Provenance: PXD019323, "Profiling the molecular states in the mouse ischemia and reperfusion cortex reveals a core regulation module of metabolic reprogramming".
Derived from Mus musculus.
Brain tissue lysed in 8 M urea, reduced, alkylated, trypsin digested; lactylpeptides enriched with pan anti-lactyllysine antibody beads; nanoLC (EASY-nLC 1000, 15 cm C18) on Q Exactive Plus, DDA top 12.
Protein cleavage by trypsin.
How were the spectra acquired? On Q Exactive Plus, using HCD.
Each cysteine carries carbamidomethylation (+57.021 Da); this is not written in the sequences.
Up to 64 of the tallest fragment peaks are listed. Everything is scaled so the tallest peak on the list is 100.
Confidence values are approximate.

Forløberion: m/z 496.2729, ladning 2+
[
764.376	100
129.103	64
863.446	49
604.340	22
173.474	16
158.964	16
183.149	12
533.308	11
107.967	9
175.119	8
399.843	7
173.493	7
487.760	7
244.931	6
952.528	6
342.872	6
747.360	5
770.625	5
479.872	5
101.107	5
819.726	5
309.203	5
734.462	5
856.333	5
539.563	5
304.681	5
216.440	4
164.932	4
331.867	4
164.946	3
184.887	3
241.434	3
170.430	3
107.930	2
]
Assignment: KVCASGK(hib)R
Reliability: fairly high, 90%
Mods: hydroxyisobutyrylation on K7; Formula: C40H74N14O13S; Theoretical neutral mass: 990.5280 Da; Intensity explained: 49%; Backbone bonds with an ion: 5 of 7; Organism: Mus musculus
Peak identities: y(1) +R 175.119 | y(4) +SGK(hib) 533.308 | y(5) +A 604.340 | y(6) +C 764.376 | y(7) +V 863.446 | y(6)-NH3 747.360 | a(1) 101.107 | p-NH3(2+) 487.760